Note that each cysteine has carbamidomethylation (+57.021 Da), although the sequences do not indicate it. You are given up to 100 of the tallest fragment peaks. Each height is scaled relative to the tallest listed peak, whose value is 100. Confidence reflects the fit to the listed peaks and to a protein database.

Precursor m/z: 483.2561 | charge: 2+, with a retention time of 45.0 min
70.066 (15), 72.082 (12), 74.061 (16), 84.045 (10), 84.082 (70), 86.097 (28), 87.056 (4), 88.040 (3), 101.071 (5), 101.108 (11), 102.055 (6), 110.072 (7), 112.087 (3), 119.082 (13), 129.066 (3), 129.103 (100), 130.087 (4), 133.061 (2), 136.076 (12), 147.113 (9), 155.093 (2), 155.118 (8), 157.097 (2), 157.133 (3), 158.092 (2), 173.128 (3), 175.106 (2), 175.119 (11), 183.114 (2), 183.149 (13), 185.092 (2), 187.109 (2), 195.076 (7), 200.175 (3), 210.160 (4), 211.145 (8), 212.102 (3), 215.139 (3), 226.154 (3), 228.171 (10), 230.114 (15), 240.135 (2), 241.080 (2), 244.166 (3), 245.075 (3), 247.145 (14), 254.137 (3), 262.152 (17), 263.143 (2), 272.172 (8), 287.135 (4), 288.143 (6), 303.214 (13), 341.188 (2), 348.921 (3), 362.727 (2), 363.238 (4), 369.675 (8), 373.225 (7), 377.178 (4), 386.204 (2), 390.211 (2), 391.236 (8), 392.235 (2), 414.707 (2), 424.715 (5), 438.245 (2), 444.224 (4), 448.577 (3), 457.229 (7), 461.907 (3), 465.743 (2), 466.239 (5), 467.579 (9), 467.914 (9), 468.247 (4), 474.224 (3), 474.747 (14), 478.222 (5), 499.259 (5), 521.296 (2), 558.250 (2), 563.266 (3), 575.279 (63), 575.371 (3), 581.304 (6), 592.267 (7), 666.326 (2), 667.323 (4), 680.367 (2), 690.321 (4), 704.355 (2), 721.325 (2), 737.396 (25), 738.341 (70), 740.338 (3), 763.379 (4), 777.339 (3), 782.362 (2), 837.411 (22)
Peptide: KVYPSESR, probability 0.99
Intensity explained: 46%; Bond coverage: 6 of 7; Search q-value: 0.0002; Protein: DNA-directed RNA polymerase I subunit RPA135 (RPA135, P22138); Organism: Saccharomyces cerevisiae; Neutral mass: 964.498 Da
Identified fragments: 84.082 = Imm-K-NH3; 738.341 = y6; 575.279 = y5; 837.411 = y7; 262.152 = y2; 70.066 = Imm-P; 474.747 = p-NH3++; 72.082 = Imm-V; 136.076 = Imm-Y; 175.119 = y1; 101.108 = a1; 84.045 = Imm-E-H2O; 228.171 = b2; 211.145 = b2-NH3; 391.236 = b3; 369.675 = y6++; 373.225 = b3-H2O; 288.143 = y5++; 102.055 = Imm-E; 478.222 = y4; 210.160 = b2-H2O; 363.238 = a3; 200.175 = a2; 112.087 = Imm-R-NH3; 158.092 = y1-NH3; 704.355 = b6; 558.250 = y5-NH3

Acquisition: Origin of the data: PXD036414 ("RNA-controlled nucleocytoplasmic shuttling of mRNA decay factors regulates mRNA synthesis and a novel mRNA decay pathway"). The sample comes from Saccharomyces cerevisiae. FLAG-tagged Xrn1 interactome affinity purified from yeast, separated by SDS-PAGE, in-gel trypsin digestion, LC-MS/MS on Q Exactive. Experimental condition: treatment: anti-FLAG pull-down (bait Xrn1-FLAG); extract: SDS-PAGE in-gel tryptic digest. Digestion protease: trypsin. Spectra from Q Exactive, fragmentation method HCD.